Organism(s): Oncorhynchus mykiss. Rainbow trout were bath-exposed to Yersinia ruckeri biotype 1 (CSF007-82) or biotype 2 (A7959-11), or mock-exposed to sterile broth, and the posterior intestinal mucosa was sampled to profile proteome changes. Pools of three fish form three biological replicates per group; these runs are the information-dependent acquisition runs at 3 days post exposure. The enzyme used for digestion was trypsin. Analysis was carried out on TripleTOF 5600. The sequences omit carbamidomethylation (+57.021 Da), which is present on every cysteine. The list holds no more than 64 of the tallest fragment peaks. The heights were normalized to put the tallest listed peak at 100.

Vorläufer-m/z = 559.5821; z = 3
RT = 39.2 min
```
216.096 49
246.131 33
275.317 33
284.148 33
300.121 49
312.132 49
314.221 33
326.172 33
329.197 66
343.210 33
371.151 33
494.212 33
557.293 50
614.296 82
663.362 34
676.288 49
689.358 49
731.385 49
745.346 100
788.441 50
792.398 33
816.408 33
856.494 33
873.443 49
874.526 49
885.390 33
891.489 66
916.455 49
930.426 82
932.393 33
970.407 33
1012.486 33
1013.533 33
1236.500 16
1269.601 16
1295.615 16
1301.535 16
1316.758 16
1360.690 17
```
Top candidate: SSGGQAQMGQMGPMGPR
Est. probability: 90%
Mods: none; Molecular formula: C65H109N23O23S3; Calculated mass: 1675.7229 Da; Backbone bonds with an ion: 5 of 16; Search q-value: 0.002; Observed mass: 1675.724 Da; Residues the ladder does not order: S1-M8, G9-Q10, P13-M14, G15-R17
Peak identities:
```
216.096 49 ?
246.131 33 ?
275.317 33 ?
284.148 33 ?
300.121 49 ?
312.132 49 ?
314.221 33 ?
326.172 33 ?
329.197 66 y3
343.210 33 ?
371.151 33 ?
494.212 33 ?
557.293 50 y5
614.296 82 y6
663.362 34 ?
676.288 49 ?
689.358 49 ?
731.385 49 ?
745.346 100 y7
788.441 50 ?
792.398 33 ?
816.408 33 ?
856.494 33 ?
873.443 49 ?
874.526 49 ?
885.390 33 ?
891.489 66 ?
916.455 49 ?
930.426 82 y9
932.393 33 b10
970.407 33 ?
1012.486 33 ?
1013.533 33 ?
1236.500 16 ?
1269.601 16 ?
1295.615 16 ?
1301.535 16 ?
1316.758 16 ?
1360.690 17 ?
```